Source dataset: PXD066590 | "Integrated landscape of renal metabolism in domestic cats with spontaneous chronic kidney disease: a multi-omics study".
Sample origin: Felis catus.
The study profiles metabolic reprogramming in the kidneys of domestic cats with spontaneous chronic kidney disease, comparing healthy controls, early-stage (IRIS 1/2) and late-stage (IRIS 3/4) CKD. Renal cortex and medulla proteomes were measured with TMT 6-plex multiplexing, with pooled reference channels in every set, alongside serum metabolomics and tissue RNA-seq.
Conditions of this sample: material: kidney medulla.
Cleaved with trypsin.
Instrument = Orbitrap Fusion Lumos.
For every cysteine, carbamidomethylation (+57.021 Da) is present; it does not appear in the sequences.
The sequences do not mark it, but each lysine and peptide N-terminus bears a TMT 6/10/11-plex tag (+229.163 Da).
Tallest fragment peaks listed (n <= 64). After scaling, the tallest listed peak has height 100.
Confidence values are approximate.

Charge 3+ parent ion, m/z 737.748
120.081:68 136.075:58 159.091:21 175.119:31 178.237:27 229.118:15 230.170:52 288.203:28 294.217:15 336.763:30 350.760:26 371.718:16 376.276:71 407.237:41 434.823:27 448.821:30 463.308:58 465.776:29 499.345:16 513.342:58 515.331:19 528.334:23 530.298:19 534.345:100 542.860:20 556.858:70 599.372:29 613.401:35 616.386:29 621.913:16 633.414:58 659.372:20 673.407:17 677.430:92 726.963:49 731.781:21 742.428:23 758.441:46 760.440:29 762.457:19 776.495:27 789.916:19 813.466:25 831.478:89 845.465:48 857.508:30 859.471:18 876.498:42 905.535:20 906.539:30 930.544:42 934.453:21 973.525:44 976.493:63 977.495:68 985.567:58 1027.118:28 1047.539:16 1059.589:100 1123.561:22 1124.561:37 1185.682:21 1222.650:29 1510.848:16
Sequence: SISVGSAVEYLNEVASK
Chance of being right: 99%
Could also be: n/a
Mods: only the fixed ones
Elemental formula: C92[13C]8H165N21[15N]2O32
Monoisotopic mass: 2210.2200 Da
Explained intensity: 37%
Cleavages seen: 13 of 16
Precursor neutral mass: 2210.222 Da
Stretches of unproven order: S1-V4
What each peak is:
m/z 136.075: immonium Y
m/z 230.170: intact tag
m/z 376.276: y1
m/z 463.308: y2
m/z 534.345: y3
m/z 616.386: b4
m/z 633.414: y4
m/z 673.407: b5
m/z 742.428: b6-18
m/z 760.440: b6
m/z 762.457: y5
m/z 789.916: y13-17(2+)
m/z 813.466: b7-18
m/z 831.478: b7
m/z 859.471: y6-17
m/z 876.498: y6
m/z 930.544: b8
m/z 1059.589: b9
m/z 1222.650: b10
Likely also present: KLPVESIQVVLEELR (3+), giving y1 175.119, y2 288.203, y5 659.372, y6 758.441, y7 857.508, y8 985.567, y10 1185.682, y13 1510.848